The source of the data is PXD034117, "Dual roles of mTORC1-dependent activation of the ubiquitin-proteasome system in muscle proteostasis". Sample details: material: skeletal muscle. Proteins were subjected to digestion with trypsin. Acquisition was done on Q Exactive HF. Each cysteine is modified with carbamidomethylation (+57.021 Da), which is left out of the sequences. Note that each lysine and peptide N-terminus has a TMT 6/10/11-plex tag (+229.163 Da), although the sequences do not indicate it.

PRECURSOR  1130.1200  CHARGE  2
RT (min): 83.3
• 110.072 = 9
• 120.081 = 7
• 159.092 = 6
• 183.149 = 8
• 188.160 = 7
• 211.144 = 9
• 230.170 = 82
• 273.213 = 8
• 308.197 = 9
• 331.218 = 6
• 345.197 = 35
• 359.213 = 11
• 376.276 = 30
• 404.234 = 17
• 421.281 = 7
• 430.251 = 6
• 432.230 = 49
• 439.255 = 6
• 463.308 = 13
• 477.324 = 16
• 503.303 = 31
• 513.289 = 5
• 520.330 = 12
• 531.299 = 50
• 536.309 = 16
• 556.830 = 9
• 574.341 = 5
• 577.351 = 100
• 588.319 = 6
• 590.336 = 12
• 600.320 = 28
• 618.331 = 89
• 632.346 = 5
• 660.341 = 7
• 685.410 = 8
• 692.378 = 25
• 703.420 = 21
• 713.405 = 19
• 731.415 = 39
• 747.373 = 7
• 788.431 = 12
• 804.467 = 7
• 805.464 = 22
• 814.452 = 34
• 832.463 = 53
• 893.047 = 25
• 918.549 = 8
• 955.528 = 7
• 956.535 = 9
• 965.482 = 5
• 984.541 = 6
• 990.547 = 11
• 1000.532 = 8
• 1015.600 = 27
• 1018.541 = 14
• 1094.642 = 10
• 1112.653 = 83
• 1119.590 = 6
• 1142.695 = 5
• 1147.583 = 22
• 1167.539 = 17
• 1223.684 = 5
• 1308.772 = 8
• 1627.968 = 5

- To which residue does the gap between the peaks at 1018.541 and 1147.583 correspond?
  It works out to 129.042, which fits glutamate (E) (residue mass 129.043).

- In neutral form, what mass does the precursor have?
  2258.225 Da, where the mass equals 2 times (m/z − 1.00728).

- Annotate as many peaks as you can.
  immonium W 159.092
int(PL-28) 183.149
int(PL) 211.144
tag ion 230.170
int(PPL) 308.197
b1 345.197
y1 376.276
a2 404.234
int(PPLL) 421.281
b2 432.230
int(PLLD) 439.255
y2 463.308
a3 503.303
b3-18 513.289
y3 520.330
b3 531.299
int(PPLLD) 536.309
y9^2+ 556.830
y4 577.351
a4 590.336
b4-18 600.320
b4 618.331
y5 692.378
a5 703.420
b5-18 713.405
b5 731.415
y6-17 788.431
a6 804.467
y6 805.464
b6-18 814.452
b6 832.463
y7 918.549
a7 990.547
b7-18 1000.532
y8 1015.600
b7 1018.541
y9-18 1094.642
y9 1112.653
a8 1119.590
b8 1147.583
y10-18 1223.684

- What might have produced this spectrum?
  DSVSITWEPPLLDGGSK
Probability correct: 0.99
Other contenders: none found

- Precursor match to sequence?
  The expected m/z is 1130.1173, making the error +2.4 ppm.

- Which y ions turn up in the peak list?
  y1, y2, y3, y4, y5, y6, y7, y8 and y9.

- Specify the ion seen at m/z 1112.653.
  mz=1112.653; ion=y9; description=the last 9 residues (PPLLDGGSK), charge 1+